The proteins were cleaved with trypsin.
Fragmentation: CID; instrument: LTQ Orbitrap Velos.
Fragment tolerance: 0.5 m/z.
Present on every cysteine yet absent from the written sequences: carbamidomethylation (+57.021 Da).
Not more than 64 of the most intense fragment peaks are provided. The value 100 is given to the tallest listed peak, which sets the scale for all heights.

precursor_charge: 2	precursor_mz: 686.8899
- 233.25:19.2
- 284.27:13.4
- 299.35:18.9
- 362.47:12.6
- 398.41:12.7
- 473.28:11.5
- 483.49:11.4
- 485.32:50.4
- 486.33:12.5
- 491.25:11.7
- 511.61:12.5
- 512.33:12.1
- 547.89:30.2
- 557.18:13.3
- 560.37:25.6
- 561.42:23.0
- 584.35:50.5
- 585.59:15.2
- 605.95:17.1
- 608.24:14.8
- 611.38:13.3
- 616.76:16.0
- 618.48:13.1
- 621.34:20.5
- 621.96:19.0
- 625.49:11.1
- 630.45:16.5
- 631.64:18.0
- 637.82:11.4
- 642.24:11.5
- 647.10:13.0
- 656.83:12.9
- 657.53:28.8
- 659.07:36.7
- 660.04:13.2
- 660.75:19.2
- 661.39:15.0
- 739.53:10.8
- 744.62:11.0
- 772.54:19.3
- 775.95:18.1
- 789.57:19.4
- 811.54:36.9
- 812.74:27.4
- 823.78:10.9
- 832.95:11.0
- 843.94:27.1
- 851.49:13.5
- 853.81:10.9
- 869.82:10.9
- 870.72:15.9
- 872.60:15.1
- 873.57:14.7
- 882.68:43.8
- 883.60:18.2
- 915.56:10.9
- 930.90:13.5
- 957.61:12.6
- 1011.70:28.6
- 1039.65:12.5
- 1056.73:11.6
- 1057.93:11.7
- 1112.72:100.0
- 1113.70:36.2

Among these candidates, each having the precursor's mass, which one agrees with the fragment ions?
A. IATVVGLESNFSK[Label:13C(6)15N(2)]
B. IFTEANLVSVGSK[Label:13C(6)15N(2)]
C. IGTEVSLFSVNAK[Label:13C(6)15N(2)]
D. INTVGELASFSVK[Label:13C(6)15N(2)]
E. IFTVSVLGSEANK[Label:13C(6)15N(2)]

Best fit: B
Totals of matched b and y ions: 2 for A, 13 for B, 3 for C, 3 for D and 7 for E.

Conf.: very high, 99%
Peak identities:
233.25 a(2)
299.35 y(3)
362.47 b(3)
398.41 y(4)
473.28 b(4)-H2O
485.32 y(5)
486.33 y(5) 13C
491.25 b(4)
557.18 y(11)++
584.35 y(6)
630.45 y(12)++
772.54 b(7)-NH3
789.57 b(7)
811.54 y(8)
882.68 y(9)
883.60 y(9) 13C
957.61 b(9)-H2O
1011.70 y(10)
1056.73 b(10)-H2O
1112.72 y(11)
1113.70 y(11) 13C